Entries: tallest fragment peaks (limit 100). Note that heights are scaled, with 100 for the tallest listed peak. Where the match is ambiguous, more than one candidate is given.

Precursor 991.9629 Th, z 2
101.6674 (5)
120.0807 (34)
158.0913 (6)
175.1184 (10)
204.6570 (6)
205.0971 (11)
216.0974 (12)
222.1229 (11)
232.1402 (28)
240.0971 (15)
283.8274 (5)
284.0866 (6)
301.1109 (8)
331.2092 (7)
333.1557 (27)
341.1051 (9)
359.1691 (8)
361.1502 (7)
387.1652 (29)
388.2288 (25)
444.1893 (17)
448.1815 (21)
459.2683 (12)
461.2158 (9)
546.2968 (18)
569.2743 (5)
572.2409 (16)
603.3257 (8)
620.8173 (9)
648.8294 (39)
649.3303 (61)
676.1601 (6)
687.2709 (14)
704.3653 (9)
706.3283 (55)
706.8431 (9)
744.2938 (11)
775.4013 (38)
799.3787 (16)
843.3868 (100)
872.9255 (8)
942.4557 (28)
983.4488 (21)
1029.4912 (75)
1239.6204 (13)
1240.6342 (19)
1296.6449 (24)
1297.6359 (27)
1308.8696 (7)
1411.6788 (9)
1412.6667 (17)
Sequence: [Glu->pyro-Glu]-EQFGQDGPISVHC[Carbamidomethyl]SAGVGR [75%]
Precursor neutral mass: 1981.911 Da
Peak identities: {"120.0807": "Imm-F", "158.0913": "y1-NH3", "175.1184": "y1", "205.0971": "int. FG", "216.0974": "int. SAG", "232.1402": "y2", "240.0971": "b2", "301.1109": "int. GQD", "331.2092": "y3", "333.1557": "int. QFG", "359.1691": "a3", "387.1652": "b3", "388.2288": "y4", "444.1893": "b4", "448.1815": "int. FGQD", "459.2683": "y5", "461.2158": "int. QFGQ", "546.2968": "y6", "572.2409": "b5", "648.8294": "y13++", "649.3303": "y13++ 13C", "687.2709": "b6", "706.3283": "y7", "744.2938": "b7", "843.3868": "y8", "942.4557": "y9", "983.4488": "p-NH3++", "1029.4912": "y10", "1239.6204": "y12", "1240.6342": "y12 13C", "1296.6449": "y13", "1411.6788": "y14"}

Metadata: Species in the dataset: Mus musculus and Rattus norvegicus. Recorded for this sample: genotype: T178B knockdown (shRNA); treatment: affinity purification with anti-PTPRS; method: Q Exactive HF-X, HCD top25. Digestion: trypsin.